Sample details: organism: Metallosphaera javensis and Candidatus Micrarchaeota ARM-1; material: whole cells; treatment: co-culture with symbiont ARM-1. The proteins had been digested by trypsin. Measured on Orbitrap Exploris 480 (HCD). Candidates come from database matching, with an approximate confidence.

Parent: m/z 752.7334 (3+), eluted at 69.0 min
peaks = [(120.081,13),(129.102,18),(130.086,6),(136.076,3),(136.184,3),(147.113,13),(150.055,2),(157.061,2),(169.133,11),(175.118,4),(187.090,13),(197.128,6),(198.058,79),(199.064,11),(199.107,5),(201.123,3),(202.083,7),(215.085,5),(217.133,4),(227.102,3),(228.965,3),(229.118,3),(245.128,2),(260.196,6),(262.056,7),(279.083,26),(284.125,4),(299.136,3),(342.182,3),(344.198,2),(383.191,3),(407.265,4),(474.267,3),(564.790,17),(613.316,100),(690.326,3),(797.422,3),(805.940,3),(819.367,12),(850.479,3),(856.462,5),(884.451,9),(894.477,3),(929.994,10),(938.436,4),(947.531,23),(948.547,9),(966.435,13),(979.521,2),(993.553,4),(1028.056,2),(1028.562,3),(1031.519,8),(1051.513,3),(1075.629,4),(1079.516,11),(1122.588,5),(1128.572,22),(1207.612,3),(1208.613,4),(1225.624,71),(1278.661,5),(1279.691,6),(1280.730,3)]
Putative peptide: SNPVFTSLMGFKPGGATIYLR
Chance of being right: 90%
Modified residues: none
Formula: C104H162N26O28S
Mass error: +0.5 ppm
Explained intensity: 14%
Cleavages seen: 9 of 20
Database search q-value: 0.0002
Interpreted peaks: imm. F at 120.081; imm. Y at 136.076; y1 at 175.118; b2 at 202.083; b3 at 299.136; y9^2+ at 474.267; y15-NH3^2+ at 797.422; y15^2+ at 805.940; y8 at 850.479; y16^2+ at 856.462; y17^2+ at 929.994; y9 at 947.531; y18^2+ at 979.521; y19^2+ at 1028.056; y19^2+ isotope at 1028.562; y10 at 1075.629